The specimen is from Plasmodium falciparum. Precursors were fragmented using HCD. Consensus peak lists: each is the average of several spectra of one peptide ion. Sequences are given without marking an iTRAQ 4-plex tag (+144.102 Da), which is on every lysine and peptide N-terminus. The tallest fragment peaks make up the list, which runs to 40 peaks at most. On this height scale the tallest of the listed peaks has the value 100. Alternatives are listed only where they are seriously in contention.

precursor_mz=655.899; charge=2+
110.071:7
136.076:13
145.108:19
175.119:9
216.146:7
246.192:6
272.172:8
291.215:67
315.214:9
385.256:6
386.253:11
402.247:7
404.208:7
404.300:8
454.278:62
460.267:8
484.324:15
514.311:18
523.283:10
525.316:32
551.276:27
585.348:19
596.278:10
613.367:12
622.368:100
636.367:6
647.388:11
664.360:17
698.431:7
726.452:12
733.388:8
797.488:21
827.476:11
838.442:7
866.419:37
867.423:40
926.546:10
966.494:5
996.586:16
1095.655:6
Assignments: {"y(1)": 175.119, "y(2)": 272.172, "y(3)": 385.256, "y(4)": 484.324, "y(5)": 613.367, "y(6)": 726.452, "y(7)": 797.488, "y(9)": 996.586, "y(10)": 1095.655, "b(1)": 216.146, "b(2)": 315.214, "b(3)": 386.253, "b(4)": 514.311, "b(5)": 585.348, "b(6)": 698.431, "b(7)": 827.476, "b(8)": 926.546, "p-NH3^2+": 647.388, "intact tag": 145.108}
Proposed sequence: AVAQALEVIPR (confidence 99%)
Molecular formula: C56[13C]3H103N16[15N]O16 | Calculated monoisotopic mass: 1309.7840 Da | Bond coverage: 10 of 10